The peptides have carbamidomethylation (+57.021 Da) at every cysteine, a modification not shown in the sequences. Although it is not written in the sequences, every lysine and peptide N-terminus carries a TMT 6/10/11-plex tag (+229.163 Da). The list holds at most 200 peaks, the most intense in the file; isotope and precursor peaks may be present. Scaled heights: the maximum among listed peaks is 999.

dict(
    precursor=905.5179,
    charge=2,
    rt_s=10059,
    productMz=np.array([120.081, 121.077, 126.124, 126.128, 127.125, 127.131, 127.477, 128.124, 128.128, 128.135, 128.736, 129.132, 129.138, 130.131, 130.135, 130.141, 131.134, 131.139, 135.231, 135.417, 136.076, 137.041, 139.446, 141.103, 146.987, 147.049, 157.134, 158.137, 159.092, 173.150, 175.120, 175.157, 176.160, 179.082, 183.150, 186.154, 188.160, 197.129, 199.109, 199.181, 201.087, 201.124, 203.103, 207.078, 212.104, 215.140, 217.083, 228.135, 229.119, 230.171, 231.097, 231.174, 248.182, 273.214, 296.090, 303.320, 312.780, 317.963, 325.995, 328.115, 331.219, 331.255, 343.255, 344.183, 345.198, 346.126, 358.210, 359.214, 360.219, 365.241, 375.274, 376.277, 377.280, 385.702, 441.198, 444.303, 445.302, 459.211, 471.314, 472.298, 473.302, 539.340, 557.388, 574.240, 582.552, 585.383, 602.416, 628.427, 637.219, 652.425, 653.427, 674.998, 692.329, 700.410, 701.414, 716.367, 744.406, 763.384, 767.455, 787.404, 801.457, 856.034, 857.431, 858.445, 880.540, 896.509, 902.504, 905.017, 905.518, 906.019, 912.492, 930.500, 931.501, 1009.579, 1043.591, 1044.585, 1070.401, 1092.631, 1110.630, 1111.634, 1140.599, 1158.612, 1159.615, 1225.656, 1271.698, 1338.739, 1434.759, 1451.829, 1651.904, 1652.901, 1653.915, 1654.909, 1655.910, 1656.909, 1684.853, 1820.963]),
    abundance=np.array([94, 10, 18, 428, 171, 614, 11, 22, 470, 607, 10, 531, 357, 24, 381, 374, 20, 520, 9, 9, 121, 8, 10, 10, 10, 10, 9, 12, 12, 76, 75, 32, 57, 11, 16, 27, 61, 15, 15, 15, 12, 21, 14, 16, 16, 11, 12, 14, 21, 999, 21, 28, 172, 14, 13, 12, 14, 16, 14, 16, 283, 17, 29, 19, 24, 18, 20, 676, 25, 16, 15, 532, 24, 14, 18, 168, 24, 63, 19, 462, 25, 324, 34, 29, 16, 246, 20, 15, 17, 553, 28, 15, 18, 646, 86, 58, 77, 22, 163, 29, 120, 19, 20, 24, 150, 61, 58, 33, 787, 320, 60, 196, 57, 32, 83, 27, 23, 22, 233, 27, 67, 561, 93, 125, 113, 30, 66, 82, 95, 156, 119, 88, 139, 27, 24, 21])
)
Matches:
#1 ELLDTELDLYK, firm, 99%
Modifications: only the fixed ones
Molecular formula: C77[13C]8H138N14[15N]2O26
Calculated mass: 1809.0177 Da
Intensity explained: 86%
Backbone bonds with an ion: 10 of 10
Protein match: RNA-binding protein 26 (RBM26, Q5T8P6)
Residues: 813-823
Protein's organism: Homo sapiens
Precursor neutral mass: 1809.021 Da
Order not shown by the fragments: none
What each peak is: 230.171 intact tag; 905.518 precursor²⁺; 359.214 b(1); 700.410 b(4); 127.131 reporter; 128.135 reporter; 1158.612 b(8); 652.425 y(3); 376.277 y(1); 129.132 reporter; 131.139 reporter; 128.128 reporter; 472.298 b(2); 126.128 reporter; 130.135 reporter; 130.141 reporter; 129.138 reporter; 539.340 y(2); 906.019 precursor²⁺ isotope; 331.219 a(1); 585.383 b(3); 1110.630 y(7); 930.500 b(6); 127.125 reporter; 444.303 a(2); 767.455 y(4); 880.540 y(5); 1225.656 y(8); 136.076 imm Y; 801.457 b(5); 1271.698 b(9); 1159.615 b(8) isotope; 701.414 b(4) isotope; 1043.591 b(7); 1451.829 y(10); 1140.599 b(8)-H2O; 1434.759 b(10); 459.211 int LDTE; 896.509 precursor-H2O²⁺; 912.492 b(6)-H2O; 902.504 a(6); 931.501 b(6) isotope; 557.388 a(3); 1009.579 y(6); 1338.739 y(9); 653.427 y(3) isotope; 231.174 intact tag isotope; 1111.634 y(7) isotope; 1044.585 b(7) isotope; 473.302 b(2) isotope; 360.219 b(1) isotope; 445.302 a(2) isotope; 377.280 y(1) isotope; 130.131 reporter; 128.124 reporter; 231.097 int TE; 229.119 int LD; 201.124 int LD-CO; 131.134 reporter; 344.183 int TEL; 346.126 int DTE; 126.124 reporter; 328.115 int DTE-H2O; 203.103 int TE-CO; 217.083 int DT

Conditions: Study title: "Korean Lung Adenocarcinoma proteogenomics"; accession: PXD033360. Biological source: Homo sapiens. The sample: material: lung tissue; clinical group: never-smoker lung adenocarcinoma without EGFR or ALK alteration; extract: tryptic peptides, high-pH reversed-phase fraction, global proteome; fraction: 9. The proteins were cleaved with trypsin. Instrument used: Q Exactive. Fragmentation used: HCD.